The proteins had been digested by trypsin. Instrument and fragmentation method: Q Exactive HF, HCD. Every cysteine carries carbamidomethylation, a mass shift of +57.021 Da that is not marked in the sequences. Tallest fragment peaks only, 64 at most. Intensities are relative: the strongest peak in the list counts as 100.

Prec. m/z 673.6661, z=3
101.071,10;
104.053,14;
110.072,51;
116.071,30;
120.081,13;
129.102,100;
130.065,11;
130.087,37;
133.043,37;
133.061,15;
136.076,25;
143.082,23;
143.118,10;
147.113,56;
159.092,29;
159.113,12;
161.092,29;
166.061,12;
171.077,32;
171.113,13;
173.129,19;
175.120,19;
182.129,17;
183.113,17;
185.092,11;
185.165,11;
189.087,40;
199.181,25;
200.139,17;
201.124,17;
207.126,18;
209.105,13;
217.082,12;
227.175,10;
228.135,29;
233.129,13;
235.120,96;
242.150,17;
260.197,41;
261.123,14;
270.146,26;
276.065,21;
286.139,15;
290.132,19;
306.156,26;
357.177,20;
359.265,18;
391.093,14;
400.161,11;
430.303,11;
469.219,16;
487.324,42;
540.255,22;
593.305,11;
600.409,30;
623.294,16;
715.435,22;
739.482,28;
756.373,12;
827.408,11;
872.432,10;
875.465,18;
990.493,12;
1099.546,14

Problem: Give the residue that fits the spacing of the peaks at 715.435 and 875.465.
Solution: That is a gap of 160.030, so it matches cysteine (C) with carbamidomethylation (residue mass 160.031).

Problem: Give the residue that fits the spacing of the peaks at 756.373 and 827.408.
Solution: That is a gap of 71.035, so it matches alanine (A) (residue mass 71.037).

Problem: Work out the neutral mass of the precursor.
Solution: In daltons, 2017.976, from (m/z − 1.00728) × 3.

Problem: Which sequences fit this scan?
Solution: STVPHAYATTDCDLGAVLK
Est. probability: 99%
Next best: none in contention

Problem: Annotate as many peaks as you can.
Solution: immonium H at 110.072, y1-H2O at 129.102, y1-NH3 at 130.087, immonium C(cam) at 133.043, immonium Y at 136.076, y1 at 147.113, a2 at 161.092, b2-H2O at 171.077, b2 at 189.087, internal GAV at 228.135, internal LGA at 242.150, y2 at 260.197, b3-H2O at 270.146, internal DLG at 286.139, internal PHA at 306.156, internal DLGA at 357.177, y3 at 359.265, internal DCD at 391.093, y4 at 430.303, internal PHAY at 469.219, y5 at 487.324, internal PHAYA at 540.255, b6 at 593.305, y6 at 600.409, y7 at 715.435, b7 at 756.373, b8 at 827.408, y8 at 875.465, y9 at 990.493

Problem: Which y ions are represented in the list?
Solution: y1, y2, y3, y4, y5, y6, y7, y8 and y9.

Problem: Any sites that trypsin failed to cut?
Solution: None were missed.

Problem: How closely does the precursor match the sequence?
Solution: With a calculated m/z of 673.6666, the error comes to -0.7 ppm.

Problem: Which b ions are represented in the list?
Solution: b2, b6, b7 and b8.